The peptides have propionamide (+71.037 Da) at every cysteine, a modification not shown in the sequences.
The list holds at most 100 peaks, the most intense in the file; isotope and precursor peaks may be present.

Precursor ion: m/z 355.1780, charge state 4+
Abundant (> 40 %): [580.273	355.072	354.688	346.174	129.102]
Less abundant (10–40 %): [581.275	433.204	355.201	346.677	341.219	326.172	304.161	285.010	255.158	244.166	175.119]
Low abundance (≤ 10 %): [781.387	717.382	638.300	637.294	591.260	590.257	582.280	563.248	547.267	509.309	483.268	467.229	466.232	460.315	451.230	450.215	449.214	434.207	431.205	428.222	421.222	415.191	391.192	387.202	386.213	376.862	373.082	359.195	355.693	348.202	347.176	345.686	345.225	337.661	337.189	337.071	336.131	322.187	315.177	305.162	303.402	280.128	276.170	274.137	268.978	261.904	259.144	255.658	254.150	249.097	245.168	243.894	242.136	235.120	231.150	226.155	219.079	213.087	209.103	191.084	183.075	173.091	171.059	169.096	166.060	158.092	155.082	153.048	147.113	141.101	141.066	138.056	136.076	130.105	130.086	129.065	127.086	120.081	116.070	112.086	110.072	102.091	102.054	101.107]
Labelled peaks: 175.119 y1 +R, 450.215 y4 +AGM(ox), 547.267 y5 +P, 274.137 y5++, 781.387 y7 +PH, 391.192 y7++, 376.862 y10+++ +PLH, 219.079 b2 +AM(ox), 415.191 b12+++, 158.092 y1-NH3, 315.177 y3-CH4SO, 386.213 y4-CH4SO, 483.268 y5-CH4SO, 242.136 y5-CH4SO++, 717.382 y7-CH4SO, 359.195 y7-CH4SO++, 155.082 b2-CH4SO, 191.084 a2, 110.072 imm H, 112.086 imm R-NH3
Peptide matches:
1. AM(ox)APLHPHPAGM(ox)R: highly likely, 90%
Chemical formula: C60H96N20O16S2 | Share of listed intensity explained: 9% | Bonds covered: 6 of 12 | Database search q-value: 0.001 | Protein match: Polymerase delta-interacting protein 3 (POLDIP3, Q9BY77) | Measured neutral mass: 1416.683 Da

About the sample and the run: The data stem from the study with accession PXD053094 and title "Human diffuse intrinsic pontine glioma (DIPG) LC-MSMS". The analysed material came from Homo sapiens. Sample conditions: material: anti-Flag immunoprecipitate from whole-cell lysate; extract: Flag affinity pull-down, SDS-PAGE gel bands. Protease for the digest: trypsin. Instrument: Q Exactive HF (fragmentation by HCD).